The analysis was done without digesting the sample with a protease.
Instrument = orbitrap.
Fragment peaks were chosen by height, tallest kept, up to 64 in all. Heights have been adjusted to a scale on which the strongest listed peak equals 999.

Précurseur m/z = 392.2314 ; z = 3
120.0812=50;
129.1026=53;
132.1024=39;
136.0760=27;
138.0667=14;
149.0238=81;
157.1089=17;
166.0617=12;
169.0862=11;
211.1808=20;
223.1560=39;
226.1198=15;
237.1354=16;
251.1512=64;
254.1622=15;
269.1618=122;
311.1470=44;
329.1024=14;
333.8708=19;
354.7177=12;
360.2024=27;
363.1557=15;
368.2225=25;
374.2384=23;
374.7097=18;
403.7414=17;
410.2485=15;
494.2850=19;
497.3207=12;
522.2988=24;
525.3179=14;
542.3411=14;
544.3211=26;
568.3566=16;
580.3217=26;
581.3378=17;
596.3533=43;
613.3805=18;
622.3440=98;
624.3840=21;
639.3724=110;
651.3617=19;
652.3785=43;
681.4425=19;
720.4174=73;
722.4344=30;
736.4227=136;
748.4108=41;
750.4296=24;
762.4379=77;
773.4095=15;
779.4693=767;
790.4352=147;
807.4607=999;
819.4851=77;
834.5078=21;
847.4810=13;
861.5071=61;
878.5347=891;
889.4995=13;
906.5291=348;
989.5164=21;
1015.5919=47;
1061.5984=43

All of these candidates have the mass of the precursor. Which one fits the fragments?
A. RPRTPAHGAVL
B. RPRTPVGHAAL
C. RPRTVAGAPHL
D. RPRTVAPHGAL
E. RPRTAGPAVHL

RPRTAGPAVHL, candidate E.

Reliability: 99%
Peak assignments: y1 = 132.1024, y2 = 269.1618, b2 = 254.1622, b6 = 639.3724, b7 = 736.4227, b8 = 807.4607, b9 = 906.5291, b10²⁺ = 522.2988, y2-H2O = 251.1512, b2-NH3 = 237.1354, b4-NH3 = 494.2850, b6-NH3 = 622.3440, b7-NH3²⁺ = 360.2024, b8-NH3 = 790.4352, b9-NH3 = 889.4995, a8 = 779.4693, a9 = 878.5347, int(AGP) = 226.1198, int(PRTAGP) = 580.3217